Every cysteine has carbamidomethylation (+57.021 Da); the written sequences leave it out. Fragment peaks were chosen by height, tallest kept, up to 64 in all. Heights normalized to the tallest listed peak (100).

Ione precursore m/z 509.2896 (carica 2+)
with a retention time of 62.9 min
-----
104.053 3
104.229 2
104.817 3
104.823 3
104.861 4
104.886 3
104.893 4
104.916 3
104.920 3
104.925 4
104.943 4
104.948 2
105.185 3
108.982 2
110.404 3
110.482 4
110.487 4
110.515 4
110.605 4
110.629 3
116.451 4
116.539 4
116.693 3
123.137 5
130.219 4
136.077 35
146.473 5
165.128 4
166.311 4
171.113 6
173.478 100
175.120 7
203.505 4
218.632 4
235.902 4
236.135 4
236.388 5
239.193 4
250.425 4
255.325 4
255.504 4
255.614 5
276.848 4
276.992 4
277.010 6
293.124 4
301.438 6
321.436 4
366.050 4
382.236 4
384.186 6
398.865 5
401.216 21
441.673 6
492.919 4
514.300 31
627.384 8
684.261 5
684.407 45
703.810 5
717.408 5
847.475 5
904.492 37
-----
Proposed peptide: LGYGILPER
Certainty: confident, 99%
Elemental formula: C47H76N12O13 | Mass error: -0.8 ppm | Intensity explained: 40% | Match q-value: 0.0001 | Taxon: Nitratidesulfovibrio vulgaris | Observed mass: 1016.565 Da
Peak labels:
-----
104.053 3 ?
104.229 2 ?
104.817 3 ?
104.823 3 ?
104.861 4 ?
104.886 3 ?
104.893 4 ?
104.916 3 ?
104.920 3 ?
104.925 4 ?
104.943 4 ?
104.948 2 ?
105.185 3 ?
108.982 2 ?
110.404 3 ?
110.482 4 ?
110.487 4 ?
110.515 4 ?
110.605 4 ?
110.629 3 ?
116.451 4 ?
116.539 4 ?
116.693 3 ?
123.137 5 ?
130.219 4 ?
136.077 35 imm(Y)
146.473 5 ?
165.128 4 ?
166.311 4 ?
171.113 6 b2
173.478 100 ?
175.120 7 y1
203.505 4 ?
218.632 4 ?
235.902 4 ?
236.135 4 ?
236.388 5 ?
239.193 4 ?
250.425 4 ?
255.325 4 ?
255.504 4 ?
255.614 5 ?
276.848 4 ?
276.992 4 ?
277.010 6 ?
293.124 4 ?
301.438 6 ?
321.436 4 ?
366.050 4 ?
382.236 4 ?
384.186 6 y3-NH3
398.865 5 ?
401.216 21 y3
441.673 6 ?
492.919 4 ?
514.300 31 y4
627.384 8 y5
684.261 5 ?
684.407 45 y6
703.810 5 ?
717.408 5 ?
847.475 5 y7
904.492 37 y8
-----

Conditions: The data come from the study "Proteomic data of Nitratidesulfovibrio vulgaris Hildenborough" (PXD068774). Material from Nitratidesulfovibrio vulgaris str. Hildenborough was analysed. Experimental condition: strain: Hildenborough DSM 644; material: whole cell pellet; treatment: no sulfamethoxazole; dose: 0 µM; medium: hydrogen, acetate, sulfate; time: day 31, late stationary phase; extract: tryptic digest of crude extract. Digest: trypsin. The instrument was Orbitrap Fusion, and the fragmentation method was HCD.